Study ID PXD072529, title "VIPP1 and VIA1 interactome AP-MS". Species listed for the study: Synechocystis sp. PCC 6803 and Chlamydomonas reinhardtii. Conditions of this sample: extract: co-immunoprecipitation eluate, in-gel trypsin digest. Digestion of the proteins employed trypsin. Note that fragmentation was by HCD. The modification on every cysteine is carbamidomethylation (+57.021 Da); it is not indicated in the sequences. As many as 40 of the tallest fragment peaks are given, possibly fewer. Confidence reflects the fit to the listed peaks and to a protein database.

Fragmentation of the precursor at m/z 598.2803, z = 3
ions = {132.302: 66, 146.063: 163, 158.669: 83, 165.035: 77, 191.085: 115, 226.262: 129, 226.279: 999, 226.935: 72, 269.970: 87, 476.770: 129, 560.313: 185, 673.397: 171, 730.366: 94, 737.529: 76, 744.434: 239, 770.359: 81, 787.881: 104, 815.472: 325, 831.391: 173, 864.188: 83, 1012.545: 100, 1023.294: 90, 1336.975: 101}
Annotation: 560.313 y5+, 673.397 y6+, 744.434 y7+, 815.472 y8+, 476.770 y9++, 730.366 y14++, 787.881 y15++, 831.391 y16++, 191.085 a2+
Matches:
1. MSDAGYSEHAALGTVQR: very high
Modifications: none | Share of listed intensity explained: 41% | Backbone bonds with an ion: 8 of 16 | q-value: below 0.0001 | Source protein: 2-isopropylmalate synthase (CHLRE_06g258733v5, A0A2K3DMI3) | Protein's organism: Chlamydomonas reinhardtii | Measured neutral mass: 1791.819 Da | Order taken from the database: A4-E8, G13-R17